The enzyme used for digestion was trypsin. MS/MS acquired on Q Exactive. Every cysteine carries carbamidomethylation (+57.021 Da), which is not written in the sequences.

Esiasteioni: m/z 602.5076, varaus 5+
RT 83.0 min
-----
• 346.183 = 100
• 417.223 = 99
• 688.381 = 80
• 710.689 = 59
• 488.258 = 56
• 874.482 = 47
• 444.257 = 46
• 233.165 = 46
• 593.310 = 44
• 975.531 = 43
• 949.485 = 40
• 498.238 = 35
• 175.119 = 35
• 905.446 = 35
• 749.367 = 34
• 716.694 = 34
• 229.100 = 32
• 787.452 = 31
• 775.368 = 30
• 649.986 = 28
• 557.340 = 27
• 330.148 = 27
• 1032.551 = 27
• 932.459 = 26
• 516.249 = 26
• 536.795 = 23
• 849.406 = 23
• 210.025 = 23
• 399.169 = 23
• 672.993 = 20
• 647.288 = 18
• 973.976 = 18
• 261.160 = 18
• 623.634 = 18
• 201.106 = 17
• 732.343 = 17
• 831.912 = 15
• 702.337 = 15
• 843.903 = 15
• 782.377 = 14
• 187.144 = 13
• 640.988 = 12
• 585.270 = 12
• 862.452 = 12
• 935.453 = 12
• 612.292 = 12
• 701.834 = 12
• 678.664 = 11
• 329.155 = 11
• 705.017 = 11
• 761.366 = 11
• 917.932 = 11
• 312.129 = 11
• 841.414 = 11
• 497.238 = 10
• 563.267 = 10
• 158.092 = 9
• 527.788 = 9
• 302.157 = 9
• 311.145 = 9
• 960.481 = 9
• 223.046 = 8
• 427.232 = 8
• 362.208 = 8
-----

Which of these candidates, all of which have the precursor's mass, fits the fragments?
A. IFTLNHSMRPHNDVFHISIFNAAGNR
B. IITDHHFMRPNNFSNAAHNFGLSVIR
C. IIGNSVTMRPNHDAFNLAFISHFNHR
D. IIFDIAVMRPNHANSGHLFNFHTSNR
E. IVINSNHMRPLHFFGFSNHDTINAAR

Option A: IFTLNHSMRPHNDVFHISIFNAAGNR.

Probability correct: 99%
Annotation:
| m/z | ion |
|---|---|
| 175.119 | y1 |
| 346.183 | y3 |
| 417.223 | y4 |
| 488.258 | y5 |
| 749.367 | y7 |
| 862.452 | y8 |
| 949.485 | y9 |
| 261.160 | b2 |
| 362.208 | b3 |
| 782.377 | b13(2+) |
| 831.912 | b14(2+) |
| 905.446 | b15(2+) |
| 973.976 | b16(2+) |
| 158.092 | y1-NH3 |
| 329.155 | y3-NH3 |
| 585.270 | y6-NH3 |
| 732.343 | y7-NH3 |
| 932.459 | y9-NH3 |
| 233.165 | a2 |